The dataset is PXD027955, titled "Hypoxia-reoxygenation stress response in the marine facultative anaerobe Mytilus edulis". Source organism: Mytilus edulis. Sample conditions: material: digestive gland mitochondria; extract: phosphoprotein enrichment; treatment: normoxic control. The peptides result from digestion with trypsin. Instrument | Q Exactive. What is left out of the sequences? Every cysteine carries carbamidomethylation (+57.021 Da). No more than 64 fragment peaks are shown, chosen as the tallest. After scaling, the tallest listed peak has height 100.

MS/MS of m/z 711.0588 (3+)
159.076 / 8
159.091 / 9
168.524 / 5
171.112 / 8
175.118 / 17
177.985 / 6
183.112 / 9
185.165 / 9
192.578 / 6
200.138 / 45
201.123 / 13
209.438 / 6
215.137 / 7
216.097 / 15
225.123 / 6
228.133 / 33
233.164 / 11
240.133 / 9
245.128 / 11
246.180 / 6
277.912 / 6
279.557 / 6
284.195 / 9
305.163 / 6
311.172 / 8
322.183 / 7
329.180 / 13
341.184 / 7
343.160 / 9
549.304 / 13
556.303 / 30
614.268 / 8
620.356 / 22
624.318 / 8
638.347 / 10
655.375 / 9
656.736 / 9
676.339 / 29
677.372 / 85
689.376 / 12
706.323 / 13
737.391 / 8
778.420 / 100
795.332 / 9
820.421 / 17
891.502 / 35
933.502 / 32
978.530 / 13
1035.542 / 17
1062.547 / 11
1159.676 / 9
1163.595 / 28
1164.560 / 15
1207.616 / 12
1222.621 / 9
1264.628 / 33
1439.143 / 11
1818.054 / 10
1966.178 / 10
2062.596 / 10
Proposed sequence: NITNLVVIGGDGSLTGANLFR (confidence 0.99)
Theoretical neutral mass: 2130.1433 Da | Precursor mass error: +5.3 ppm | Intensity explained: 62% | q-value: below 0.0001 | Precursor neutral mass: 2130.155 Da | Residues the ladder does not order: N1-I2, N4-L5, V7-I8, G10-D11, N18-L19
Peak assignments: 159.076 -> TG internal, 171.112 -> IG internal, 175.118 -> y1, 183.112 -> SL-H2O internal, 200.138 -> a2, 201.123 -> SL internal, 215.137 -> IT internal, 216.097 -> TN internal, 228.133 -> b2, 305.163 -> y2-NH3, 311.172 -> b3-H2O, 322.183 -> y2, 329.180 -> b3, 343.160 -> IGGD internal, 549.304 -> y4, 556.303 -> b5, 620.356 -> y5, 638.347 -> b6-NH3, 655.375 -> b6, 677.372 -> y6, 778.420 -> y7, 891.502 -> y8, 978.530 -> y9, 1035.542 -> y10, 1207.616 -> y12, 1222.621 -> b13-H2O, 1264.628 -> y13